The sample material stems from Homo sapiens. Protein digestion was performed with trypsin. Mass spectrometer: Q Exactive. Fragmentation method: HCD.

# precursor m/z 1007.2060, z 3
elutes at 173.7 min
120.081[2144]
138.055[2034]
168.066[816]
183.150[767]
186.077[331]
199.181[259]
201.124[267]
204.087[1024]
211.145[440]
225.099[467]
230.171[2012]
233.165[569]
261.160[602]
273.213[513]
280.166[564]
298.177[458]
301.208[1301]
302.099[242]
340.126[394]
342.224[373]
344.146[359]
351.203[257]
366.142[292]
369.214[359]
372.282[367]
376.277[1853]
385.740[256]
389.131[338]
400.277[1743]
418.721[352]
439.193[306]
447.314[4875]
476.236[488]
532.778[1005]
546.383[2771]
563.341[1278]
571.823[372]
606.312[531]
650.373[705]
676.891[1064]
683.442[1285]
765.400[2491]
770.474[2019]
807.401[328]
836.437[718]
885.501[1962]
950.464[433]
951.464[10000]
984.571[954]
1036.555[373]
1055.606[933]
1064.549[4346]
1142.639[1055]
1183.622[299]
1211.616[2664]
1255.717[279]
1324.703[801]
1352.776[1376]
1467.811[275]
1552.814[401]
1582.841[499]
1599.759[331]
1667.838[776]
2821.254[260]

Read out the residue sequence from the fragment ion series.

The precursor m/z of 1007.2060 at charge 3+ translates to a neutral mass of 3018.596 Da.

In the y series, reading runs from the C-terminus and begins at water plus a proton (19.018):
y1 376.277: +357.259 = K(+229.16)
y2 447.314: +71.037 = A
y3 546.383: +99.069 = V
y4 683.442: +137.059 = H
y5 770.474: +87.032 = S
y6 885.501: +115.027 = D
y7 984.571: +99.070 = V
y8 1055.606: +71.035 = A
y9 1142.639: +87.033 = S
y10 1255.717: +113.078 = L/I
y11 1352.776: +97.059 = P
y12 1467.811: +115.035 = D
y13 1582.841: +115.030 = D
Beyond the last y ion, up to the whole peptide (MH+): 1436.76 = a gap that this step does not resolve

b series (read from the N-terminus; start 1.007, a proton):
b1 301.208: +300.201 = A with the terminal +229.16
b2 400.277: +99.069 = V
b3 563.341: +163.064 = Y
b4 650.373: +87.032 = S
b5 765.400: +115.027 = D
b6 836.437: +71.037 = A
b7 951.464: +115.027 = D
b8 1064.549: +113.085 = L/I
b9 1211.616: +147.067 = F
b10 1324.703: +113.087 = L/I
b12 1552.814: +228.111 = perhaps D + L/I, or E + V, or M + P (order unknown)
b13 1667.838: +115.024 = D

b 1324.703 plus y 1582.841 differs from the neutral mass plus two protons by 113.07 = L/I

Peptide matched to the spectrum: (+229.16)-AVYSDADIFLLDDPLSAVDSHVAK(+229.16), computed mass 3018.596 Da. The ladders do not distinguish L from I.

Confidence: 0.99
Assigned peaks:
m/z 120.081: imm. F
m/z 183.150: int(PL-28)
m/z 201.124: int(LS)
m/z 211.145: int(PL)
m/z 225.099: int(SH)
m/z 230.171: tag ion
m/z 233.165: int(IF-28)
m/z 261.160: int(IF)
m/z 273.213: a1
m/z 280.166: int(PLS-18)
m/z 298.177: int(PLS)
m/z 301.208: b1
m/z 302.099: int(DAD)
m/z 340.126: int(DSH)
m/z 342.224: y4(2+)
m/z 344.146: int(LDD)
m/z 369.214: int(PLSA)
m/z 372.282: a2
m/z 376.277: y1
m/z 385.740: y5(2+)
m/z 389.131: int(SDAD)
m/z 400.277: b2
m/z 439.193: int(VDSH)
m/z 447.314: y2
m/z 546.383: y3
m/z 563.341: b3
m/z 571.823: y9(2+)
m/z 650.373: b4
m/z 676.891: y11(2+)
m/z 683.442: y4
m/z 765.400: b5
m/z 770.474: y5
m/z 836.437: b6
m/z 885.501: y6
m/z 951.464: b7
m/z 984.571: y7
m/z 1036.555: a8
m/z 1055.606: y8
m/z 1064.549: b8
m/z 1142.639: y9
m/z 1183.622: a9
m/z 1211.616: b9
m/z 1255.717: y10
m/z 1324.703: b10
m/z 1352.776: y11
m/z 1467.811: y12
m/z 1552.814: b12
m/z 1582.841: y13
m/z 1667.838: b13